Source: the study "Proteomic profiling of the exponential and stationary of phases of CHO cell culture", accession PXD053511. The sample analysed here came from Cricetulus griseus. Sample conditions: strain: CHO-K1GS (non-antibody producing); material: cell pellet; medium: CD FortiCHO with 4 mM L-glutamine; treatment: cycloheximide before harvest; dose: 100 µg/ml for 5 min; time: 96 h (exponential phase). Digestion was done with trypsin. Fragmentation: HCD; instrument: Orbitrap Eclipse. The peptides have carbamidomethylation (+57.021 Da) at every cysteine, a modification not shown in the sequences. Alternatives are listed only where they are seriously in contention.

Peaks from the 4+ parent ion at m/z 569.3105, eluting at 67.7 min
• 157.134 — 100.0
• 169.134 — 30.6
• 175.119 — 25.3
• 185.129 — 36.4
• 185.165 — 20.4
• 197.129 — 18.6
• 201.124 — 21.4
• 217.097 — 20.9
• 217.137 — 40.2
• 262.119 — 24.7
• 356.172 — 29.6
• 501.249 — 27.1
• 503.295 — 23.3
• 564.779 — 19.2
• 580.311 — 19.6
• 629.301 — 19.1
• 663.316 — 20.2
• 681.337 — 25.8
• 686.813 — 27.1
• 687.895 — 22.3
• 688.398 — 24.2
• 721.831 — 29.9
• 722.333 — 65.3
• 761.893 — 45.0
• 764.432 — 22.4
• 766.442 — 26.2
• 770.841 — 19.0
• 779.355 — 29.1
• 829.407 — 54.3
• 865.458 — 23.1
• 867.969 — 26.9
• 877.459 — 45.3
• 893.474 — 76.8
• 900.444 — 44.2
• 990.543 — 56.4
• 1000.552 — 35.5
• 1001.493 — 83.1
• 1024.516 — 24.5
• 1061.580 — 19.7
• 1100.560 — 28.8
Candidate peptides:
1. ALAFHPVEPVLVTASEDHTLK (90%)
Modifications: none
Explained intensity: 38%
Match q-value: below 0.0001
Observed mass: 2273.213 Da
Order taken from the database: A1-L2, A3-H5, P6-E8, P9-V10, S15-K21
Marked peaks: y7 at 829.407, y8 at 900.444, y9 at 1001.493, y9^2 at 501.249, y10 at 1100.560, y16^2 at 867.969, b2 at 185.129, b8 at 865.458, b10 at 1061.580, b13^2 at 687.895, a2 at 157.134, int AFH at 356.172, b13^2 iso1 at 688.398